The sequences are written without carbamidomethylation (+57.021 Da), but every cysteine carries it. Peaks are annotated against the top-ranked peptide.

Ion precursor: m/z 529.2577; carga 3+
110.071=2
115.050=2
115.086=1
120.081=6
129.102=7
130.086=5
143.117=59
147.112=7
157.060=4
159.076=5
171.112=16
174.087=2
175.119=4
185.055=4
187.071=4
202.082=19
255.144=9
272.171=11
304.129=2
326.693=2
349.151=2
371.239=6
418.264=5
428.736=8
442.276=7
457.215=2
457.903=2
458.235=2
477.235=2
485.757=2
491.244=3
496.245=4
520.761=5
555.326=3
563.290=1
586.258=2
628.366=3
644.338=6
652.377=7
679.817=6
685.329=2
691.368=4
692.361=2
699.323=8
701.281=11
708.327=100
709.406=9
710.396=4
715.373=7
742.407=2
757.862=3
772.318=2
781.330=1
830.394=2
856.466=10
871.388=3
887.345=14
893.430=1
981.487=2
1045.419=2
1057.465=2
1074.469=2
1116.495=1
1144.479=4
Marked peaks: 175.119 = y1 | 272.171 = y2 | 371.239 = y3 | 442.276 = y4 | 644.338 = y6 | 715.373 = y7 | 830.394 = y8 | 1074.469 = y10 | 679.817 = y13++ | 708.327 = y14++ | 757.862 = y15++ | 171.112 = b2 | 871.388 = b9 | 1144.479 = b12 | 255.144 = y2-NH3 | 699.323 = y14-H2O++ | 143.117 = a2 | 1116.495 = a12 | 115.050 = int. GG | 159.076 = int. SA | 187.071 = int. DA
Ranking:
- AVGGARDEDADSAVPR (confident, 99%)
Theoretical neutral mass: 1584.7492 Da
Precursor error: +1.3 ppm
Intensity explained: 60%
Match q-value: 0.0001
Protein match: Cyclic phosphodiesterase-like protein (TGGT1_249780, S7V0M9)
Precursor neutral mass: 1584.751 Da
Order not shown by the fragments: G4-R6, D7-E8, D11-S12

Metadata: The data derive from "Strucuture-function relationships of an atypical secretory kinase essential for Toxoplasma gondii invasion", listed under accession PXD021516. The sample was sourced from Toxoplasma gondii GT1. Cleavage enzyme: trypsin. Acquisition was done on Q Exactive Plus.